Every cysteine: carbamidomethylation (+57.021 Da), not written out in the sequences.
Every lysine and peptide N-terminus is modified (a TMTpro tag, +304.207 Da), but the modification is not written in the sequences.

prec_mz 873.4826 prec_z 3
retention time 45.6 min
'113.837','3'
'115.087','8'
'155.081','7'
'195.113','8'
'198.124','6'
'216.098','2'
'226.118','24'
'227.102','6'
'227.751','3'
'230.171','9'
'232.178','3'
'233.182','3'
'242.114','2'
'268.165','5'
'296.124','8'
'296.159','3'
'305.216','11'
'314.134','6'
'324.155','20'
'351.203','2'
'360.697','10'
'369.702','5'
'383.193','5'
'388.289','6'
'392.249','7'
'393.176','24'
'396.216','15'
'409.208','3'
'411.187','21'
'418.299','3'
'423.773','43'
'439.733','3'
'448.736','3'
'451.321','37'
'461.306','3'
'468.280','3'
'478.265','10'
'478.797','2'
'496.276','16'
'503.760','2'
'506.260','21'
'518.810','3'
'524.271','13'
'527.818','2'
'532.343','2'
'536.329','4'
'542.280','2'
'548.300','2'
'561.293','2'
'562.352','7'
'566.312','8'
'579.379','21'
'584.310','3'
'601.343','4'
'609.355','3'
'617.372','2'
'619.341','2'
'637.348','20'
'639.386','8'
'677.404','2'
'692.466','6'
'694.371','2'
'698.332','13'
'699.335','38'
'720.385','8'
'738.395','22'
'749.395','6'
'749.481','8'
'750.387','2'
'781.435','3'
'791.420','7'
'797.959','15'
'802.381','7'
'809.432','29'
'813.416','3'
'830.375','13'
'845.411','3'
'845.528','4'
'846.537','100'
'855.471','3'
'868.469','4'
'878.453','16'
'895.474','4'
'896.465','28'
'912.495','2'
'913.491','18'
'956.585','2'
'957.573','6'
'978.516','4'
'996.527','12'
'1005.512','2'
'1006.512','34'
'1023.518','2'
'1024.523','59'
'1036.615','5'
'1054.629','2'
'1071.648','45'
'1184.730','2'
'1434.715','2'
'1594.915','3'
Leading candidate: SSSATASQPPESLPQPGLQK
ID confidence: 0.99
Mods: only the fixed ones
Elemental formula: C101[13C]14H190N26[15N]4O38
Share of listed intensity explained: 68%
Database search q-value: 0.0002
Species: Homo sapiens
Neutral mass: 2617.426 Da
Residues the ladder does not order: P9-S12, P14-Q15
Assigned peaks:
- internal PG, 155.081
- internal PP, 195.113
- internal QP-CO, 198.124
- internal SQ, 216.098
- internal QP, 226.118
- internal PE, 227.102
- internal PGL, 268.165
- internal PES-H2O, 296.124
- intact tag, 305.216
- internal PES, 314.134
- internal PPE, 324.155
- b1+, 392.249
- internal PPES, 411.187
- y5++, 423.773
- y1+, 451.321
- internal PPESL, 524.271
- y7-NH3++, 527.818
- y7++, 536.329
- b3-H2O+, 548.300
- y2-NH3+, 562.352
- b3+, 566.312
- y2+, 579.379
- a4+, 609.355
- b4-H2O+, 619.341
- b4+, 637.348
- y3+, 692.466
- b5-H2O+, 720.385
- b5+, 738.395
- y4+, 749.481
- a6+, 781.435
- b6-H2O+, 791.420
- y12++, 797.959
- b6+, 809.432
- y5+, 846.537
- a7+, 868.469
- b7-H2O+, 878.453
- b7+, 896.465
- y6-NH3+, 957.573
- a8+, 996.527
- b8-H2O+, 1006.512
- b8+, 1024.523
- y7-NH3+, 1054.629
- y7+, 1071.648
- y8+, 1184.730
- b12+, 1434.715
- y12+, 1594.915

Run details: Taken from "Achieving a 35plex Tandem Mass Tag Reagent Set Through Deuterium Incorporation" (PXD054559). The sample was taken from Homo sapiens. Experimental condition: material: cells. Proteolytic enzyme: trypsin. The technique used to fragment the peptides was HCD.